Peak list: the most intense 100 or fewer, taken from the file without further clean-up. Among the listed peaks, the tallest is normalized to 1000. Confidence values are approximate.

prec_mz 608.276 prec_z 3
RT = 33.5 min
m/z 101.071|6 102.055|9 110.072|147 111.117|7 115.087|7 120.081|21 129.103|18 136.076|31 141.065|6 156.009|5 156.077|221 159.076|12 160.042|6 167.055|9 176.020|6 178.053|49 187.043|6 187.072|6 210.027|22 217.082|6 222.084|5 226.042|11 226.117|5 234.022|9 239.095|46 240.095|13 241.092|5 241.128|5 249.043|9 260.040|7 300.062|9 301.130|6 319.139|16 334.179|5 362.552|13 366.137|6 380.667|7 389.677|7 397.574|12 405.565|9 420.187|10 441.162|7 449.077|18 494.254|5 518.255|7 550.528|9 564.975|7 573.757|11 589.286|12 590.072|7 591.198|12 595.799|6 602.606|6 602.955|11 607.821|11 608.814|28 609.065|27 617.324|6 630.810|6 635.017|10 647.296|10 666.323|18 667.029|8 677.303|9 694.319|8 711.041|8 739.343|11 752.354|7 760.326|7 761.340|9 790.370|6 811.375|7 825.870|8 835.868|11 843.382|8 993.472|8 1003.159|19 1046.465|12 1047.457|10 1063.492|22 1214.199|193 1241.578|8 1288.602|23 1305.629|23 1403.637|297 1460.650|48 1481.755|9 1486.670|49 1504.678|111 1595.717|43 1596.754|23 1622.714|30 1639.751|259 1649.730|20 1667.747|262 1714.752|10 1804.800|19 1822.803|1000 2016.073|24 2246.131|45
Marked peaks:
y1: 156.077
y2: 319.139
y3: 420.187
y6: 760.326
y6++: 380.667
y9++: 573.757
y10++: 647.296
y12: 1596.754
b5: 677.303
b6++: 389.677
b8: 1063.492
b10: 1288.602
b11: 1403.637
b12: 1504.678
b13: 1667.747
y2-H2O: 301.130
y12-NH3++: 790.370
b3-NH3: 366.137
b8-NH3: 1046.465
b12-H2O: 1486.670
b13-H2O: 1649.730
b13-NH3++: 825.870
a13: 1639.751
p-NH3+++: 602.606
p: 1822.803
imm Q: 101.071
imm E: 102.055
imm H: 110.072
imm F: 120.081
imm Y: 136.076
ID: (-17.03)-QDRFFTREPQDTYH 99%
Modified residues: cyclisation to pyroglutamate on the N-terminus
Elemental formula: C81H111N23O26
Monoisotopic mass: 1821.8071 Da
Bonds covered: 9 of 13
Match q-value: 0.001
Protein: Clusterin (CLU, P10909)
Residues: 192-205
Taxon: Homo sapiens
Precursor neutral mass: 1821.806 Da
Residues whose order the peaks leave open: Q1-D2, R3-F4, R7-E8, P9-Q10

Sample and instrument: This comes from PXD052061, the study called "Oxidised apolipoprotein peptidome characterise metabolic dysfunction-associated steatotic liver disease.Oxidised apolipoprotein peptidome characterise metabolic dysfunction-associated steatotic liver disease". The analysed material came from Homo sapiens. Sample conditions: material: serum. Data were acquired on peptides that had not been treated with a protease. Instrument used: Q Exactive.